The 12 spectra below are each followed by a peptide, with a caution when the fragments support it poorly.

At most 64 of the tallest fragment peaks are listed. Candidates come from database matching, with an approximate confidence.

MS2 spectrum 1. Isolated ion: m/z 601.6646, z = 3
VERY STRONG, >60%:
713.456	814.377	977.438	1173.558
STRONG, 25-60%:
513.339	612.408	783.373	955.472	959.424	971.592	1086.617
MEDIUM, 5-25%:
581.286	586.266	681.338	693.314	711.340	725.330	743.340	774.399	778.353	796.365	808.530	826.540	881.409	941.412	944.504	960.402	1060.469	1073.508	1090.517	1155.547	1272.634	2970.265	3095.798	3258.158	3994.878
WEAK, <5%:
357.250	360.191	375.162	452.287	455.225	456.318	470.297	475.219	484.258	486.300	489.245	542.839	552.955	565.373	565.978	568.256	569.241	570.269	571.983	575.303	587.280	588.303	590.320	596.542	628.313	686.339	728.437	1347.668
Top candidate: APNTAMLDYLTVGVLPK
Posterior probability: 0.98
Intensity explained: 64%; Bond coverage: 9 of 16
Peak annotations: 357.25: y3; 455.23: b5; 456.32: y4; 486.30: y9-H2O²⁺; 513.34: y5; 568.26: b6-H2O; 569.24: b6-NH3; 586.27: b6; 612.41: y6; 628.31: internal-PNTAML; 681.34: b7-H2O; 713.46: y7; 796.37: b8-H2O; 808.53: y8-H2O; 814.38: b8; 826.54: y8; 959.42: b9-H2O; 971.59: y9-H2O; 977.44: b9; 1086.62: y10-H2O; 1090.52: b10; 1173.56: b11-H2O; 1272.63: b12-H2O; 1347.67: b13

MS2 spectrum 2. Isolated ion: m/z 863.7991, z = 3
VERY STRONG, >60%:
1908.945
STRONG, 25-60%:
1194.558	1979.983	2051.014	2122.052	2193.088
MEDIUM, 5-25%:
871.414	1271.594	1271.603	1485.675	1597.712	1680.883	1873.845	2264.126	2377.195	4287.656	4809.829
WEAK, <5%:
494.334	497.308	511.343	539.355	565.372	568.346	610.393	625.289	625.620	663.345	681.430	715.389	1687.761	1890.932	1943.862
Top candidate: LVLAAAAAPSFVQRPPEFPYGMTR
Posterior probability: 0.90
Intensity explained: 78%; Bond coverage: 9 of 23
Peak annotations: 539.36: b6; 610.39: b7; 681.43: b8; 715.39: internal-PSFVQR; 871.41: y7; 1194.56: y10; 1890.93: y16-H2O; 1908.95: y16; 1979.98: y17; 2051.01: y18; 2122.05: y19; 2193.09: y20; 2264.13: y21; 2377.20: y22

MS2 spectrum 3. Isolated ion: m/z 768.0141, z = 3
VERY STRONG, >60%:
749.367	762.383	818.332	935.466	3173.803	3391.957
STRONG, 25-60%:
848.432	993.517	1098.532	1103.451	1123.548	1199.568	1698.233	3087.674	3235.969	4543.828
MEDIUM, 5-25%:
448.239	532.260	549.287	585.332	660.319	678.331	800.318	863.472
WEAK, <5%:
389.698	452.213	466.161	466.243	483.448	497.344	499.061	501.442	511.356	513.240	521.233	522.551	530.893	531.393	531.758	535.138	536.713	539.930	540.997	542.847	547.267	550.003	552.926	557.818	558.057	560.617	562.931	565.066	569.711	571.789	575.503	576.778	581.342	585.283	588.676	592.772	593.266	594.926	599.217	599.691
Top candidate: HEFTTSDPGMTYSVAETSVDK
Posterior probability: 0.90
Intensity explained: 43%; Bond coverage: 9 of 20
Peak annotations: 448.24: y4; 532.26: y5-NH3; 549.29: y5; 660.32: y6-H2O; 678.33: y6; 749.37: y7; 800.32: b7-H2O; 818.33: b7; 848.43: y8; 935.47: y9; 1098.53: y10; 1103.45: b10; 1199.57: y11

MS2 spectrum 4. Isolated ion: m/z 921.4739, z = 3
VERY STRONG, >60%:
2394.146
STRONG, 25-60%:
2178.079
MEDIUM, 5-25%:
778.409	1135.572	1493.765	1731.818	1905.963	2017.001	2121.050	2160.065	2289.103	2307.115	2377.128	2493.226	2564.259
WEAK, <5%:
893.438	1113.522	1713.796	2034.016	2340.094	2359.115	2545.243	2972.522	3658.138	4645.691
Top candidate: VVAVSEGSQGQQVATSVNKDNLFQEK
Posterior probability: 0.90
Intensity explained: 90%; Bond coverage: 12 of 25
Peak annotations: 778.41: y6; 893.44: y7; 1135.57: y9; 1493.77: y13; 1905.96: y17; 2017.00: y18-NH3; 2034.02: y18; 2121.05: y19; 2160.07: y20-H2O; 2178.08: y20; 2289.10: y21-H2O; 2307.12: y21; 2377.13: y22-NH3; 2394.15: y22; 2493.23: y23; 2564.26: y24

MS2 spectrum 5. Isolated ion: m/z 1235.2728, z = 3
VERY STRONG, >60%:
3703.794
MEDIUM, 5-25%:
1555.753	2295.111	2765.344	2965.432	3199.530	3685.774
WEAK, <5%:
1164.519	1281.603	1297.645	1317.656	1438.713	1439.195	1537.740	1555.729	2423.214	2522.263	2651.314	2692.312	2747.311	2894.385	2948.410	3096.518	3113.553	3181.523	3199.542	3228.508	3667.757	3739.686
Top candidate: ELYVSFAENEVKPLATELDEEERFPYETVEK
Posterior probability: 0.90
Intensity explained: 81%; Bond coverage: 12 of 30
Peak annotations: 1164.52: b10-H2O; 1281.60: b11; 1297.65: y10; 1317.66: y22-NH3²⁺; 1438.71: y24-H2O²⁺; 1439.20: y24-NH3²⁺; 1537.74: y12-H2O; 1555.73: y12; 2295.11: y19; 2423.21: y20; 2522.26: y21; 2651.31: y22; 2692.31: b23; 2747.31: y23-H2O; 2765.34: y23; 2894.39: y24; 2948.41: y25-NH3; 2965.43: y25; 3181.52: y27-H2O; 3199.53: y27; 3228.51: b27; 3703.79: parent

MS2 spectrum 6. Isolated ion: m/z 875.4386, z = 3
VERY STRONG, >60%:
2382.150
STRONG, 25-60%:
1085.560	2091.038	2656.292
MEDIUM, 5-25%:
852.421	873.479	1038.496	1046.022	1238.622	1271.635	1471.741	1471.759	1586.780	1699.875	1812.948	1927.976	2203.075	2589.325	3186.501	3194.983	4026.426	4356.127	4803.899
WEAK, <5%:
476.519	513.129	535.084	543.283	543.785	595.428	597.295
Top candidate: IEYQYDLIDSIWPDRPALSDSK
Posterior probability: 0.90
Intensity explained: 61%; Bond coverage: 10 of 21
Peak annotations: 543.28: y10²⁺; 543.79: y10²⁺ M+1; 873.48: y8; 1046.02: y18²⁺; 1085.56: y10; 1271.64: y11; 1471.76: y13; 1586.78: y14; 1699.88: y15; 1812.95: y16; 1927.98: y17; 2091.04: y18; 2382.15: y20

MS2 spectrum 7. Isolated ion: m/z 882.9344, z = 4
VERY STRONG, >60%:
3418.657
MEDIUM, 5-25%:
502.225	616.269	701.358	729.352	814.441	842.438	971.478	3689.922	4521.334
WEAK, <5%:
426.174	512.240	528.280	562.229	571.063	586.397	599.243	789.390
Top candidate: TREDNIIEAENVIISSHSPWYDGLNFYFAK
Posterior probability: 0.60
Lower-ranked matches: anything else [0.40]
Peak annotations: 502.23: b4; 528.28: y4; 562.23: internal-PWYD; 599.24: b5-NH3; 616.27: b5; 701.36: a6; 729.35: b6; 789.39: y6; 814.44: a7; 842.44: b7; 971.48: b8

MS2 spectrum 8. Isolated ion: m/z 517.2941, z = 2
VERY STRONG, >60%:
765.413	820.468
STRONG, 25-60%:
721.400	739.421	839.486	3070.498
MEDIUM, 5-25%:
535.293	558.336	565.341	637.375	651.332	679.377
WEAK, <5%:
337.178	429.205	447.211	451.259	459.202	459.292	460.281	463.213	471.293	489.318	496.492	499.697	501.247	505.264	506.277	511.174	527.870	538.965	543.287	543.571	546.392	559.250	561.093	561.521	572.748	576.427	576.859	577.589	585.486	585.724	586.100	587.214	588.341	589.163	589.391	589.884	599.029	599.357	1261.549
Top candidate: NVVYVNLGR
Posterior probability: 0.90
Intensity explained: 34%; Bond coverage: 3 of 8
Peak annotations: 558.34: y5; 721.40: y6; 820.47: y7

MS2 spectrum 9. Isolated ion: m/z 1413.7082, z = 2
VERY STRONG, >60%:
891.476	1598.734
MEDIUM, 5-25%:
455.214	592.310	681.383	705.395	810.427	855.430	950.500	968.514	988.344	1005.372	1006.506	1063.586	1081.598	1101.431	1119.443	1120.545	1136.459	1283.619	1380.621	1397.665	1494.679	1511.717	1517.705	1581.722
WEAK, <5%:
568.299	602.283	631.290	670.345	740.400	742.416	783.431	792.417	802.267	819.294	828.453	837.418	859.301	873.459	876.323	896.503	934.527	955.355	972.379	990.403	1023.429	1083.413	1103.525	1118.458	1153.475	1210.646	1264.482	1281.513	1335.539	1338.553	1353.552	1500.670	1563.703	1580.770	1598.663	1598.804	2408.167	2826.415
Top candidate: GTLFPELDLIESNNYNDWLYANPK
Posterior probability: 0.90
Intensity explained: 70%; Bond coverage: 10 of 23
Peak annotations: 455.21: internal-PELD; 568.30: internal-PELDL; 592.31: y5; 681.38: internal-PELDLI; 705.40: y6; 740.40: b7-H2O; 855.43: b8-H2O; 891.48: y7; 968.51: b9-H2O; 1006.51: y8; 1081.60: b10-H2O; 1103.53: y9-NH3; 1120.55: y9; 1210.65: b11-H2O; 1283.62: y10; 1380.62: y11-NH3; 1397.67: y11; 1494.68: y12-NH3; 1511.72: y12; 1581.72: y13-NH3; 1598.73: y13; 2408.17: y20

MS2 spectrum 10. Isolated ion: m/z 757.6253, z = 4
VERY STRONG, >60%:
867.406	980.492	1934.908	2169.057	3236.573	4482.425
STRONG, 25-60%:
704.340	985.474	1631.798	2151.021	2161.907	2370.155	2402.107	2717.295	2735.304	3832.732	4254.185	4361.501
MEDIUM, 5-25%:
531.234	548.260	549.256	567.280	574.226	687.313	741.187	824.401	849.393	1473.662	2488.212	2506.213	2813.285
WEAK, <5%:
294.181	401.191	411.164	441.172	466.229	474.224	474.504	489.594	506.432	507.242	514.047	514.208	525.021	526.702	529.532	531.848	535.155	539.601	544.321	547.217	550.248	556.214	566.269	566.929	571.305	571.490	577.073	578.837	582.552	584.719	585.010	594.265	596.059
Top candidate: NNHSIPDAYSIAIHTDQGIIYHTGDFK
Posterior probability: 0.90
Intensity explained: 31%; Bond coverage: 11 of 26
Peak annotations: 294.18: y2; 411.16: internal-HTGD; 466.23: y4; 548.26: b5-H2O; 550.25: b10²⁺; 566.27: b5; 567.28: y5; 687.31: y6-NH3; 704.34: y6; 849.39: b8; 867.41: y7; 980.49: y8; 1631.80: y14; 1934.91: b18; 2717.30: b25-NH3

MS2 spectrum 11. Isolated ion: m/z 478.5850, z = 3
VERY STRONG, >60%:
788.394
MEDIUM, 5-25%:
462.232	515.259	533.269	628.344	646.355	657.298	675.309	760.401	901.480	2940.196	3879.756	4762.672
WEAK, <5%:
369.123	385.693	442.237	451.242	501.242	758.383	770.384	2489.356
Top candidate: RQSESSILATEGR
Posterior probability: 0.90
Intensity explained: 89%; Bond coverage: 5 of 12
Peak annotations: 385.69: b7-H2O²⁺; 442.24: b8-H2O²⁺; 451.24: b8²⁺; 462.23: y4; 501.24: b4; 515.26: y5-H2O; 533.27: y5; 628.34: y6-H2O; 646.36: y6; 657.30: b6-H2O; 675.31: b6; 760.40: a7; 770.38: b7-H2O; 788.39: b7; 901.48: b8

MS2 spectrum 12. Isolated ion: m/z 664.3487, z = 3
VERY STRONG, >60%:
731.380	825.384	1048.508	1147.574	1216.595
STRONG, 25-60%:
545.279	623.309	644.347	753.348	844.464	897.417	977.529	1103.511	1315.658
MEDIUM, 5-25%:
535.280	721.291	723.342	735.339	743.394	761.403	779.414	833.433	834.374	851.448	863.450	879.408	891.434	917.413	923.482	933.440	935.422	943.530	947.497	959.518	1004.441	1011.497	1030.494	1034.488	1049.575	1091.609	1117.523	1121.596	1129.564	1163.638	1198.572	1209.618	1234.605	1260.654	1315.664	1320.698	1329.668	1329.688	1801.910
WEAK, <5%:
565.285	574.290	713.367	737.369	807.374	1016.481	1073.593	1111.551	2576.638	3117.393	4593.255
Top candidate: TIQEHNPDIVISVGQAGGR
Posterior probability: 0.90
Intensity explained: 43%; Bond coverage: 7 of 18
Peak annotations: 545.28: y6; 565.29: b10-H2O²⁺; 574.29: b10²⁺; 644.35: y7; 713.37: y8-H2O; 723.34: b6; 731.38: y8; 743.39: b14-H2O²⁺; 844.46: y9; 917.41: b8-H2O; 935.42: b8; 943.53: y10; 1030.49: b9-H2O; 1048.51: b9; 1129.56: b10-H2O; 1147.57: b10; 1260.65: b11; 1329.69: b12-H2O

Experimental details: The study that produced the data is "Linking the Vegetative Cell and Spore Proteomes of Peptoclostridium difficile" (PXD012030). Organism: Clostridioides difficile 630. The study compares the proteomes of Peptoclostridium difficile vegetative cells and spores. 15N-labelled vegetative cells are mixed with unlabelled spores for relative quantification of proteins shared or specific to each cell form. Experimental condition: strain: 630; method: 15N metabolic labelling; ZIC-HILIC fractionation; nanoLC FT-ICR MS/MS. Protein cleavage by trypsin.